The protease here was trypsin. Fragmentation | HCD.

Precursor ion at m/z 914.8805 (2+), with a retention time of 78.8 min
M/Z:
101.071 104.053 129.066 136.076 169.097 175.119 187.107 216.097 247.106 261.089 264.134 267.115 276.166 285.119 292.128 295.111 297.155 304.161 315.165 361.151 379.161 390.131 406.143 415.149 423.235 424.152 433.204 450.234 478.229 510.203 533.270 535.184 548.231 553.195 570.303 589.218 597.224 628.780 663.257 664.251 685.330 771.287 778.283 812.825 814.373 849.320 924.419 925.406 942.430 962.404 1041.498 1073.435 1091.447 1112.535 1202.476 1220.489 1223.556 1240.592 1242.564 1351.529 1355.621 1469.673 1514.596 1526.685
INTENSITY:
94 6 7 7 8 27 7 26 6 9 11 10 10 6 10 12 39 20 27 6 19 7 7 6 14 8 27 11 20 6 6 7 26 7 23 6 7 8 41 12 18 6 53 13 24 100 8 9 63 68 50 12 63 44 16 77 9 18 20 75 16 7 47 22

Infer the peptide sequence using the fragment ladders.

With a charge of 2+, the precursor at m/z 914.8805 amounts to 1827.746 Da as a neutral molecule.

Stepping through the y ions from the C-terminus, beginning from water plus a proton (19.018):
y1 175.119: +156.101 = R
y2 304.161: +129.042 = E
y3 433.204: +129.043 = E
y4 548.231: +115.027 = D
y5 663.257: +115.026 = D
y6 778.283: +115.026 = D
y7 849.320: +71.037 = A
y8 962.404: +113.084 = L/I
y9 1091.447: +129.043 = E
y10 1220.489: +129.042 = E
y11 1351.529: +131.040 = M
y12 1514.596: +163.067 = Y
From the last y ion up to MH+: 314.16 = possibly K + W, or Q + W

b series, read from the N-terminus, starting from a proton (1.007):
b2 187.107: +186.100 = possibly S + V
b3 315.165: +128.058 = Q
b4 478.229: +163.064 = Y

From these steps alone: <186.100>QYMEELADDDEER. L is written for L/I.

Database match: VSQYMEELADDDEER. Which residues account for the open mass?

The gap of 186.100 is VS, calculated 186.100.
Total: 1827.747 Da calculated, 1827.746 Da from the precursor.

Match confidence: 0.99
What each peak is: 101.071 Imm-Q, 104.053 Imm-M, 136.076 Imm-Y, 169.097 b2-18, 175.119 y1, 187.107 b2, 216.097 int(SQ), 261.089 int(ME), 264.134 int(QY-28), 267.115 int(YM-28), 292.128 int(QY), 295.111 int(YM), 297.155 b3-18, 304.161 y2, 315.165 b3, 361.151 int(SQY-18), 379.161 int(SQY), 390.131 int(MEE), 406.143 int(YME-18), 424.152 int(YME), 433.204 y3, 450.234 a4, 478.229 b4, 510.203 int(SQYM), 548.231 y4, 553.195 int(YMEE), 663.257 y5, 778.283 y6, 812.825 y13-18^2, 849.320 y7, 962.404 y8, 1073.435 y9-18, 1091.447 y9, 1202.476 y10-18, 1220.489 y10, 1351.529 y11, 1514.596 y12